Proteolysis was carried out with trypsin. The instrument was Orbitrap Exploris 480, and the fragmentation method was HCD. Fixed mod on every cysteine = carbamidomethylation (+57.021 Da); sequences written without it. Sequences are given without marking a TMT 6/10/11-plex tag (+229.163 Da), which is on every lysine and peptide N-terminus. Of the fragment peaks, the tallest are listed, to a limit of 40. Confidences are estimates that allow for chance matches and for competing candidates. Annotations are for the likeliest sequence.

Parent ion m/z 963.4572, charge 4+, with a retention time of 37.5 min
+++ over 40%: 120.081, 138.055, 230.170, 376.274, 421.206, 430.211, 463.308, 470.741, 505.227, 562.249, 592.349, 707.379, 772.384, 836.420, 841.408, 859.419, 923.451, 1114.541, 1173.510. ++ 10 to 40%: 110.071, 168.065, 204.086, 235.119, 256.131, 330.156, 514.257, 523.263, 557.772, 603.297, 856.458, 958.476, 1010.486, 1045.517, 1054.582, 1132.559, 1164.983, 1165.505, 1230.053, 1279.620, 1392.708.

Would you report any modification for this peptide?
Modifications to report: none.

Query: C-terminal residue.
Lysine, K.

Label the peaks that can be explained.
y1 +K (376.274); y2 +S (463.308); y3 +E (592.349); y4 +D (707.379); y5 +E (836.420); y6 +S (923.451); y7 +S (1010.486); y18^2 (1173.510); y19^2 +L (1230.053); b2 +CD (505.227); b3 +G (562.249); b5 +PL (772.384); b6 +S (859.419); b7 +V (958.476); b8 +S (1045.517); b9 +S (1132.559); b10 +F (1279.620); b11 +I (1392.708); y18-NH3^2 (1164.983); b6-H2O (841.408); b9-H2O (1114.541); int PH (235.119); int VSSF (421.206); int PHRPD (603.297); immonium H (110.071); immonium F (120.081); tag ion (230.170)

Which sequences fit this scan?
CDGPLSVSSFILPHRPDNEESCNSSEDESK (very high, 99%)

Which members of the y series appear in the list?
y1, y2, y3, y4, y5, y6, y7, y18 and y19.

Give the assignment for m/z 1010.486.
m/z 1010.486, ion y7, the last 7 residues (SSEDESK), charge 1+.

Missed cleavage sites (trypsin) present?
No, none.